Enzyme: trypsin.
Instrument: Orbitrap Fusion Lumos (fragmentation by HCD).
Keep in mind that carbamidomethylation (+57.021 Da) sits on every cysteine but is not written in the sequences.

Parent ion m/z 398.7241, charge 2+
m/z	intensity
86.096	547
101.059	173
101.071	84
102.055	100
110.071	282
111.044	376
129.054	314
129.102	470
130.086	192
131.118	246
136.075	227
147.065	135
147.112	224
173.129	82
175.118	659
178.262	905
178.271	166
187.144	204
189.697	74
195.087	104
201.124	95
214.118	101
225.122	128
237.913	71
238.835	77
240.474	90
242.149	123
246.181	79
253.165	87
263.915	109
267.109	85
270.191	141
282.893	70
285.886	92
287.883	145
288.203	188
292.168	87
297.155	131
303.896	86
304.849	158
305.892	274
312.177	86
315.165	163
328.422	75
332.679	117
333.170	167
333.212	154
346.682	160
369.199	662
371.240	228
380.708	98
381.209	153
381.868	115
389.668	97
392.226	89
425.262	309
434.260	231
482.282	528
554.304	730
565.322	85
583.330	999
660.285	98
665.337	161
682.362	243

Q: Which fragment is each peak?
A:
  86.096 imm L/I
  110.071 imm H
  175.118 y1
  214.118 b3
  292.168 y5 2+
  297.155 b4-H2O
  312.177 y2
  315.165 b4
  369.199 y3
  482.282 y4
  565.322 y5-H2O
  583.330 y5

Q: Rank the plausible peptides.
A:
- GGVTLGHR	0.99

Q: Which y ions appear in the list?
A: y1, y2, y3, y4 and y5.